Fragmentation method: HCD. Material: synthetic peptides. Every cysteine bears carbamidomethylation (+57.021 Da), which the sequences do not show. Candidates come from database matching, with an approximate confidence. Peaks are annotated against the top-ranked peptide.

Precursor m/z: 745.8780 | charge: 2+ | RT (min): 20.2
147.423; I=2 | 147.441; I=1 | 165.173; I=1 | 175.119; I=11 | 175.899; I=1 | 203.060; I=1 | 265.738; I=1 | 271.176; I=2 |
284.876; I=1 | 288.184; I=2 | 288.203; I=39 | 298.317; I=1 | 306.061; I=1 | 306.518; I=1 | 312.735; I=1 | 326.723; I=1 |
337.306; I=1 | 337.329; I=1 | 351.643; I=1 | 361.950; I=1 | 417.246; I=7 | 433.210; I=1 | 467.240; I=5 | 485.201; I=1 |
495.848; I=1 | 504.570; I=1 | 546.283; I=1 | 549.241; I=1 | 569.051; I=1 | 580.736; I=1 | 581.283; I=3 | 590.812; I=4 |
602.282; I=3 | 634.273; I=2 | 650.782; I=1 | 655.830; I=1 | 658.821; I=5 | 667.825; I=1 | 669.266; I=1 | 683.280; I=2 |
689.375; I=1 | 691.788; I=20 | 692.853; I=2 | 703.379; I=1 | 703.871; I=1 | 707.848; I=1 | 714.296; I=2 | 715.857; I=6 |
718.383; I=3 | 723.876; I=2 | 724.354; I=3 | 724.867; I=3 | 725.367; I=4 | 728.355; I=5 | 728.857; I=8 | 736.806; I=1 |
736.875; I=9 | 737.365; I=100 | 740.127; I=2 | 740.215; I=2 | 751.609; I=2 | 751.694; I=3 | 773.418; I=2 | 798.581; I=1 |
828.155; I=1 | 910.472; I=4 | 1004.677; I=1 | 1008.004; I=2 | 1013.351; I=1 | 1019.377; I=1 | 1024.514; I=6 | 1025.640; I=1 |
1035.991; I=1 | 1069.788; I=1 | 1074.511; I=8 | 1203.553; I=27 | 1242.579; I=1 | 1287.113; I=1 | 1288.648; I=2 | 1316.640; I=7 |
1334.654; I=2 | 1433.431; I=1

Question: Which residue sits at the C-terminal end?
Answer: Arginine (R)

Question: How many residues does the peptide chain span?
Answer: Its length is 11 residues.

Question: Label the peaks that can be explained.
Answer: 175.119 -> y_1, 288.203 -> y_2, 417.246 -> y_3, 546.283 -> y_4, 773.418 -> y_6, 910.472 -> y_7, 1024.514 -> y_8, 590.812 -> y_9++, 467.240 -> b_3, 581.283 -> b_4, 1074.511 -> b_8, 1203.553 -> b_9, 602.282 -> b_9++, 1316.640 -> b_10, 658.821 -> b_10++, 271.176 -> y_2-NH3, 655.830 -> y_10-NH3++, 1288.648 -> a_10, 736.875 -> prec-H2O++, 737.365 -> prec-NH3++

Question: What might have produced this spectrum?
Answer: YFRNHQVEELR
Assignment confidence: high, 99%